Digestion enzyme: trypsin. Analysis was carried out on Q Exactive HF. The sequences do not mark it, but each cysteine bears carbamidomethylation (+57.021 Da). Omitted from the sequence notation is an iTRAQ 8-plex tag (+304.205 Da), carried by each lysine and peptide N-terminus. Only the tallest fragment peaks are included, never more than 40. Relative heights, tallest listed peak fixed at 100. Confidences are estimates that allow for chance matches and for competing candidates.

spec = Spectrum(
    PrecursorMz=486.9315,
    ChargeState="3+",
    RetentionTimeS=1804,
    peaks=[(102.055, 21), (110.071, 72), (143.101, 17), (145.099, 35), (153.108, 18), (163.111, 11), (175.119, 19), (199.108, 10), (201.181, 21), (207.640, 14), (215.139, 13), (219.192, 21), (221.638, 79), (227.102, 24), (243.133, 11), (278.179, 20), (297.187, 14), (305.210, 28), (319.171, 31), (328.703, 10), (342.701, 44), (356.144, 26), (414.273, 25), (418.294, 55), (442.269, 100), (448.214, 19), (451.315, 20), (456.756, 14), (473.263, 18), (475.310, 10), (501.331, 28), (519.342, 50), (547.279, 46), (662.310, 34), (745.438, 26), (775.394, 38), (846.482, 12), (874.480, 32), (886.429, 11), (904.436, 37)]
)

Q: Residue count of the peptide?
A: 10 residues.

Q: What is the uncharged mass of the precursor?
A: 1457.773 Da, the result of (m/z minus 1.00728) times 3.

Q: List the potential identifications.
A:
- HIELDVEGSR (prob. 0.99)

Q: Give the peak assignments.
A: 102.06 [immonium E], 110.07 [immonium H], 175.12 [y1], 215.14 [IE-28 internal], 221.64 [b1(2+)], 243.13 [IE internal], 278.18 [b2(2+)], 305.21 [tag ion], 319.17 [y3], 342.70 [b3(2+)], 414.27 [a1], 442.27 [b1], 448.21 [y4], 456.76 [b5(2+)], 547.28 [y5], 662.31 [y6], 775.39 [y7], 886.43 [y8-18], 904.44 [y8]

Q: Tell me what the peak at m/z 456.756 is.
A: m/z 456.756 is assigned as b5(2+), that is, the first 5 residues (HIELD), charge 2+.

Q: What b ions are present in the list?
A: b1, b2, b3 and b5.

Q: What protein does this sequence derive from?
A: NADPH--cytochrome P450 reductase (C7M84_005903, A0A3R7MG60), residues 312 to 321 (other genes whose proteins hold it: 1).